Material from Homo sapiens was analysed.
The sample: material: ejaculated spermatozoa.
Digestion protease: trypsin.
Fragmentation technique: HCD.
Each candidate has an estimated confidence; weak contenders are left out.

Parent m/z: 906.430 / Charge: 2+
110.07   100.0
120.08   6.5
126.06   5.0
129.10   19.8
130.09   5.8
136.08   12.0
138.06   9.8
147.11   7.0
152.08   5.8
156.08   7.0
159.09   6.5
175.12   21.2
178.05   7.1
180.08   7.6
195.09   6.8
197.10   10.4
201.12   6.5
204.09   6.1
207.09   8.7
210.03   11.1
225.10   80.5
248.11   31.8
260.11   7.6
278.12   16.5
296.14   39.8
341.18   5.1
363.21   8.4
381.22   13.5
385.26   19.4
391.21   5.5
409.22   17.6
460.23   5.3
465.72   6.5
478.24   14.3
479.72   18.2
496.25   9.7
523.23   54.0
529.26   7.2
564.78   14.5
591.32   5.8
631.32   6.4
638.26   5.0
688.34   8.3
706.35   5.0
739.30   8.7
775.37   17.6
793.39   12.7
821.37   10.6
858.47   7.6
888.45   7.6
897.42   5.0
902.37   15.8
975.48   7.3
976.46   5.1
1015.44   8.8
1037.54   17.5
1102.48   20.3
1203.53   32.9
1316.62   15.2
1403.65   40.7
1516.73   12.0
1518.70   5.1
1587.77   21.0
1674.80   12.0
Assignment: HSAISLTSLYTDSC[Carbamidomethyl]TR 0.99
Mods: carbamidomethylation on C14
Formula: C75H122N22O28S
Matched intensity: 64%
Protein match: WD repeat-containing protein 64 (WDR64, B1ANS9)
Taxon: Homo sapiens
Ions assigned:
175.12 → y1
523.23 → y4
638.26 → y5
739.30 → y6
902.37 → y7
1102.48 → y9
1203.53 → y10
1316.62 → y11
1403.65 → y12
1516.73 → y13
1587.77 → y14
1674.80 → y15
225.10 → b2
296.14 → b3
409.22 → b4
496.25 → b5
207.09 → b2-H2O
278.12 → b3-H2O
391.21 → b4-H2O
478.24 → b5-H2O
591.32 → b6-H2O
1518.70 → b14-H2O
197.10 → a2
381.22 → a4
897.42 → prec-H2O²⁺
201.12 → internal IS
110.07 → H immonium
136.08 → Y immonium